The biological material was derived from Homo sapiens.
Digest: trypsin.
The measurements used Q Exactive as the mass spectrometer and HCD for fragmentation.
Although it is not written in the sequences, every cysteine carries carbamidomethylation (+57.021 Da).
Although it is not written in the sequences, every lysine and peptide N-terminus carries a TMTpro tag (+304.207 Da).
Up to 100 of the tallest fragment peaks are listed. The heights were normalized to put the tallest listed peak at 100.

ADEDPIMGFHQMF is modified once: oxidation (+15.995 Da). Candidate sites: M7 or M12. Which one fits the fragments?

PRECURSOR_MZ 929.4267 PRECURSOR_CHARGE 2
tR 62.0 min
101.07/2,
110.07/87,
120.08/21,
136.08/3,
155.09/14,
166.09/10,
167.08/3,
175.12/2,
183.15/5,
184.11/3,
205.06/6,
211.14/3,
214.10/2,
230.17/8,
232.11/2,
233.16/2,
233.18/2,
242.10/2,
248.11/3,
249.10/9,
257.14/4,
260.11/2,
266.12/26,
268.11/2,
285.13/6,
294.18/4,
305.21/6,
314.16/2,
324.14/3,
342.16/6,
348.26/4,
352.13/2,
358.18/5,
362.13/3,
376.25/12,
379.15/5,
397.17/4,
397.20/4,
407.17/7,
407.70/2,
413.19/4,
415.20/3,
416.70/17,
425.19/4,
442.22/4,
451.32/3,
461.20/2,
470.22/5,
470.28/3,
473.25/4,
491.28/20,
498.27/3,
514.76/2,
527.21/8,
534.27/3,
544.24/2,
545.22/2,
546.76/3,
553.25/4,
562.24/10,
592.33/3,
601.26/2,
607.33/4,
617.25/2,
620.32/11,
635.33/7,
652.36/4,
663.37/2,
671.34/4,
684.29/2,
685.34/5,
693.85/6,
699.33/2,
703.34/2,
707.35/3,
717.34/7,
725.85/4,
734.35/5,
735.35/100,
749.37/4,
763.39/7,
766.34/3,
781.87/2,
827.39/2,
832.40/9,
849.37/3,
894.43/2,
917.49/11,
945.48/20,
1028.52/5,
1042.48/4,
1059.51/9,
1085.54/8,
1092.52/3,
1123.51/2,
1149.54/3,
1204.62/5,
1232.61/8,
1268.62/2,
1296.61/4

The residue carrying it is M7: ADEDPIM[+15.9949]GFHQMF. Evidence: y4 at 562.24, b8 at 1149.54 and b9 at 1296.61. Fits M7. Does not fit M12.

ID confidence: 99%
Peak identities: 166.09 y1; 562.24 y4; 766.34 y6; 1123.51 y9; 684.29 y11(2+); 376.25 b1; 491.28 b2; 620.32 b3; 735.35 b4; 832.40 b5; 945.48 b6; 1092.52 b7; 1149.54 b8; 1296.61 b9; 717.34 b10(2+); 407.17 y3-H2O; 544.24 y4-H2O; 545.22 y4-NH3; 849.37 y7-CH4SO; 1059.51 y9-CH4SO; 1028.52 b7-CH4SO; 1085.54 b8-CH4SO; 1232.61 b9-CH4SO; 348.26 a1; 592.33 a3; 707.35 a4; 917.49 a6; 1268.62 a9; 183.15 internal PI-CO; 205.06 internal M[+15.9949]G; 211.14 internal PI; 232.11 internal QM-CO; 257.14 internal FH-CO; 260.11 internal QM; 266.12 internal HQ; 285.13 internal FH; 342.16 internal GFH; 352.13 internal M[+15.9949]GF; 358.18 internal PIM[+15.9949]; 397.17 internal HQM; 413.19 internal FHQ; 415.20 internal PIM[+15.9949]G; 470.22 internal GFHQ; 699.33 internal PIM[+15.9949]GFH; 101.07 imm Q; 110.07 imm H; 120.08 imm F; 305.21 whole tag